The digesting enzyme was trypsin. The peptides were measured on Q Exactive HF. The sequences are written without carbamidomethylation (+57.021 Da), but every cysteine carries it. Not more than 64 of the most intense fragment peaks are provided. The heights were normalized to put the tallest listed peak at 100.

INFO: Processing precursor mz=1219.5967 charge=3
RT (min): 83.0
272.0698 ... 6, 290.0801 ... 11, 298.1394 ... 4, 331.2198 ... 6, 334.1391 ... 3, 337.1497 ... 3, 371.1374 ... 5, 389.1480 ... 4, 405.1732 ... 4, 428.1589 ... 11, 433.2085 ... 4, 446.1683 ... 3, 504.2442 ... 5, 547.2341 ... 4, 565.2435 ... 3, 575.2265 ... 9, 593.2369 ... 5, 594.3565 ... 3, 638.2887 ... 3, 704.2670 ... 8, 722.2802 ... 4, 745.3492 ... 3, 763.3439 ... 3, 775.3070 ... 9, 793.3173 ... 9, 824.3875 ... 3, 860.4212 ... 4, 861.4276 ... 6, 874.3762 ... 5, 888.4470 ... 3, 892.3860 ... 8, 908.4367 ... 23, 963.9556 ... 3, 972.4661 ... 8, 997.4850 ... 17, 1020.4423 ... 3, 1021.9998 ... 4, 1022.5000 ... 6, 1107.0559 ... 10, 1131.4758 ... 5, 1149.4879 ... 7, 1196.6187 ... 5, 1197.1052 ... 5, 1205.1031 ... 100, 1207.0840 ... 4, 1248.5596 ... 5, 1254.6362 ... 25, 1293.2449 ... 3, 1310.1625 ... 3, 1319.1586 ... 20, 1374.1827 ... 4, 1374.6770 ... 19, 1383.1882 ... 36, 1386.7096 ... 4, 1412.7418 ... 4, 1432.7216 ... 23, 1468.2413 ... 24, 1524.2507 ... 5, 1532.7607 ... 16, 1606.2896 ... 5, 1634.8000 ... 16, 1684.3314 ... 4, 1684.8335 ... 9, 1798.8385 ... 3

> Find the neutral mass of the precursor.
Taking the proton mass 1.00728 off the m/z and then multiplying by 3 gives 3655.768 Da.

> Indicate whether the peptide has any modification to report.
No modifications to list.

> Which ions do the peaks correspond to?
272.0698	b2-H2O
290.0801	b2
331.2198	y2
334.1391	GFE internal
371.1374	b3-H2O
389.1480	b3
405.1732	GFEA internal
428.1589	b4-H2O
433.2085	VGFE internal
446.1683	b4
565.2435	a5
575.2265	b5-H2O
593.2369	b5
594.3565	PVGLVQ internal
638.2887	y9^2+
704.2670	b6-H2O
722.2802	b6
745.3492	y11^2+
775.3070	b7-H2O
793.3173	b7
824.3875	y13^2+
874.3762	b8-H2O
892.3860	b8
908.4367	y15^2+
963.9556	y16-NH3^2+
972.4661	y16^2+
997.4850	y7
1020.4423	b9
1021.9998	y17^2+
1022.5000	y17^2+ M+1
1107.0559	y19^2+
1131.4758	b10-H2O
1149.4879	b10
1196.6187	y21-NH3^2+
1205.1031	y21^2+
1248.5596	b11
1254.6362	y22^2+
1310.1625	y23-H2O^2+
1319.1586	y23^2+
1374.1827	y24-H2O^2+
1374.6770	y24-NH3^2+
1383.1882	y24^2+
1432.7216	y25^2+
1468.2413	y26^2+
1524.2507	y27-NH3^2+
1532.7607	y27^2+
1606.2896	y28^2+
1634.8000	y29^2+
1684.3314	y30^2+
1684.8335	y30^2+ M+1
1798.8385	y15-NH3

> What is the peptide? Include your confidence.
ECVGFEAVQEVPVGLVQPASATLYDYYNPERR (99%)